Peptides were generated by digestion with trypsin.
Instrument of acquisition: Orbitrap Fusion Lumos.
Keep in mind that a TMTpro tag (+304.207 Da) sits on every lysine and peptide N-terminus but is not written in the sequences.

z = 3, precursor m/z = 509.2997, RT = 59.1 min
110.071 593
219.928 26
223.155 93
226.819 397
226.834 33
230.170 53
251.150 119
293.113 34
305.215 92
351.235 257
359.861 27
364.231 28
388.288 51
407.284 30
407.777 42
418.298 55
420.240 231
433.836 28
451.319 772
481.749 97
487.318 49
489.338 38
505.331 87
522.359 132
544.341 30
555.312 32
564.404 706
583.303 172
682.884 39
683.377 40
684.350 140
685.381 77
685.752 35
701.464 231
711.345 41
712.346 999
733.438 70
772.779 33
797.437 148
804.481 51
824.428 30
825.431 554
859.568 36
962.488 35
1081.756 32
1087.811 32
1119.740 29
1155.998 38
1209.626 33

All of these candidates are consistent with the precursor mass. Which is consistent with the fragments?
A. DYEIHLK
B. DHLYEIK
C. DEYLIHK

DYEIHLK, candidate A.

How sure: 99%
Peak labels: [(110.071, "immonium H"), (223.155, "int. IH-CO"), (251.150, "int. IH"), (293.113, "int. YE"), (305.215, "whole tag"), (351.235, "y3++"), (364.231, "int. IHL"), (407.777, "y4++"), (420.240, "b1+"), (451.319, "y1+"), (481.749, "b5++"), (555.312, "a2+"), (564.404, "y2+"), (583.303, "b2+"), (684.350, "a3+"), (701.464, "y3+"), (712.346, "b3+"), (797.437, "a4+"), (825.431, "b4+"), (962.488, "b5+")]